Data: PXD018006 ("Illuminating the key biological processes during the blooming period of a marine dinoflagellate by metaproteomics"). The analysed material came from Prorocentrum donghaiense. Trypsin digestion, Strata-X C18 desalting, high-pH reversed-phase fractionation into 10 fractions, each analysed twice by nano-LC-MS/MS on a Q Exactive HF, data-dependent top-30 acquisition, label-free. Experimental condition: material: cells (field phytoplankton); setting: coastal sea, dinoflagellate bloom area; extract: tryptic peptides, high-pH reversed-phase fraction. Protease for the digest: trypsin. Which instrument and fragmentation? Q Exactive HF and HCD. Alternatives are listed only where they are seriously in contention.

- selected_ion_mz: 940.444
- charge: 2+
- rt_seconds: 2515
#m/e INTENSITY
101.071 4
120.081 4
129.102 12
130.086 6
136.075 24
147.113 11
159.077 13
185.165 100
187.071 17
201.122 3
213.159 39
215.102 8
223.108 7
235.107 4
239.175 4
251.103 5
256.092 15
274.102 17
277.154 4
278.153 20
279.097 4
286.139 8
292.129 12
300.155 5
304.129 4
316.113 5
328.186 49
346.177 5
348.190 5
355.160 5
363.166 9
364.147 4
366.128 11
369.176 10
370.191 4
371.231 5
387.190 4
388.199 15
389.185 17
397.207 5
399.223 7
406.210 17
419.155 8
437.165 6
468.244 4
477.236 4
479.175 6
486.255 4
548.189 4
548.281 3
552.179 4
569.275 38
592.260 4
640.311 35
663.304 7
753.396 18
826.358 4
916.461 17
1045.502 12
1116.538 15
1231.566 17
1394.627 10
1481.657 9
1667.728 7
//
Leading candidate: LVN[+0.9840]ASYDAEYLAYQMK
Confidence: near certain
Formula: C85H126N18O28S
Calculated monoisotopic mass: 1878.8710 Da
Share of listed intensity explained: 89%
Bonds covered: 14 of 15
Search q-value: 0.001
Neutral mass: 1878.873 Da
Assigned peaks: imm Q (101.071), y1-H2O (129.102), y1-NH3 (130.086), imm Y (136.075), y1 (147.113), int. AS (159.077), a2 (185.165), int. N[+0.9840]A (187.071), b2 (213.159), int. VN[+0.9840] (215.102), int. SY-CO (223.108), int. AY (235.107), int. SY (251.103), int. N[+0.9840]AS-H2O (256.092), int. N[+0.9840]AS (274.102), int. YL (277.154), y2 (278.153), int. YD (279.097), int. VN[+0.9840]A (286.139), int. YQ (292.129), int. DAE (316.113), b3 (328.186), int. YLA (348.190), int. AYQ (363.166), int. AEY (364.147), int. SYD (366.128), a4 (371.231), y3-H2O (388.199), y3-NH3 (389.185), b4 (399.223), y3 (406.210), int. N[+0.9840]ASY (437.165), b5-H2O (468.244), int. AEYL (477.236), int. YDAE (479.175), b5 (486.255), y4 (569.275), y5 (640.311), y6 (753.396), y7 (916.461), y8 (1045.502), y9 (1116.538), y10 (1231.566), y11 (1394.627), y12 (1481.657), y14 (1667.728)